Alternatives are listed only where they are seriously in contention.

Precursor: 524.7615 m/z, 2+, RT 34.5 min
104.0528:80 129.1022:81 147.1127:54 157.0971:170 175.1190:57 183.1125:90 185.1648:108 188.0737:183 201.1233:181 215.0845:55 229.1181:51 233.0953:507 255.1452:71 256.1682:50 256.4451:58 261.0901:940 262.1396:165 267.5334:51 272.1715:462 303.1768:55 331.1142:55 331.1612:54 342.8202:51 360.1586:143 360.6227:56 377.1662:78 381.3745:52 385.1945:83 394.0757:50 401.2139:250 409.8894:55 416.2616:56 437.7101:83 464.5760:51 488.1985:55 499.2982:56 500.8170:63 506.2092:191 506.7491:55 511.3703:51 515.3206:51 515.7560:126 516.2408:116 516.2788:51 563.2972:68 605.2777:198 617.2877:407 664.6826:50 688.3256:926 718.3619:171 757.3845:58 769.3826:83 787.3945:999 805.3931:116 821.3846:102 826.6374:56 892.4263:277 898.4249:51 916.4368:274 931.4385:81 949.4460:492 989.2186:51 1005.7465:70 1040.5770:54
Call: VGSSLVEDDK
Reliability: 0.99
Mods: none; Formula: C43H73N11O19; Theoretical neutral mass: 1047.5084 Da; Explained intensity: 24%; Cleavages seen: 9 of 9; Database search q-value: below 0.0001; Neutral mass: 1047.508 Da
Peaks accounted for: a2 at 129.10, y1 at 147.11, b2 at 157.10, y2 at 262.14, b4 at 331.16, y3 at 377.17, y8-H2O++ at 437.71, y4-H2O at 488.20, y4 at 506.21, prec-H2O++ at 515.76, y5 at 605.28, y6 at 718.36, y7 at 805.39, y8 at 892.43, y9-H2O at 931.44, y9 at 949.45

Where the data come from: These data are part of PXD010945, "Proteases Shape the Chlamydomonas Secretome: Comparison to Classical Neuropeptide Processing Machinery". organism=Chlamydomonas reinhardtii. Sample conditions: material: soluble secretome of mating gametes; extract: SDS-PAGE gel slice, tryptic digest. The proteins had been digested by trypsin. The instrument in this experiment was Orbitrap Fusion.